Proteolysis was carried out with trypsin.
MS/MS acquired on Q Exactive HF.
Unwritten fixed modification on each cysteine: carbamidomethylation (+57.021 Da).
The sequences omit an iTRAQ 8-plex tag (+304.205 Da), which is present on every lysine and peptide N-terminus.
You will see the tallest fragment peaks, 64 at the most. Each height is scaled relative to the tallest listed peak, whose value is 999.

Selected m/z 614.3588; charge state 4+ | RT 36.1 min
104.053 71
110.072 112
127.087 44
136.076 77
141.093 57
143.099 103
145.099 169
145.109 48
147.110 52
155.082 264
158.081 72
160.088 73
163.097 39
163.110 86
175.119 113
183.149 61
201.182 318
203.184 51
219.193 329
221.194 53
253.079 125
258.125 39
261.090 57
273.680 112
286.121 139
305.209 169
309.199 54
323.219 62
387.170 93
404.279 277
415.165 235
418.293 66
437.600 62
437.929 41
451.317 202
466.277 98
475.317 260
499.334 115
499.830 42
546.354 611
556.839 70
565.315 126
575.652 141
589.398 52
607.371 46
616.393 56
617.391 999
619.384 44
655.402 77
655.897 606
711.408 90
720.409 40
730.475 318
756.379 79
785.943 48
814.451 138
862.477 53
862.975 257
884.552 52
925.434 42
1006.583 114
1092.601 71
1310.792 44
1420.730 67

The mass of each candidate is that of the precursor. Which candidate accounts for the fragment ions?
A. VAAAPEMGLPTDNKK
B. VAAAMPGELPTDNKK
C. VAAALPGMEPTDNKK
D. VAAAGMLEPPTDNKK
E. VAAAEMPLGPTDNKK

VAAALPGMEPTDNKK, candidate C.

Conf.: almost certain
Fragment assignments: 104.05 [M immonium] | 127.09 [internal-PG-CO] | 155.08 [internal-PG] | 261.09 [internal-ME] | 286.12 [internal-PGM] | 404.28 [b1] | 415.17 [internal-PGME] | 437.60 [y6^3] | 451.32 [y1] | 475.32 [b2] | 499.33 [y3^2] | 546.35 [b3] | 575.65 [y10^3] | 589.40 [a4] | 607.37 [y5^2] | 617.39 [b4] | 655.90 [y6^2] | 711.41 [y7-H2O^2] | 730.48 [b5] | 785.94 [y8^2] | 814.45 [y9^2] | 862.98 [y10^2] | 884.55 [b7] | 1310.79 [y6]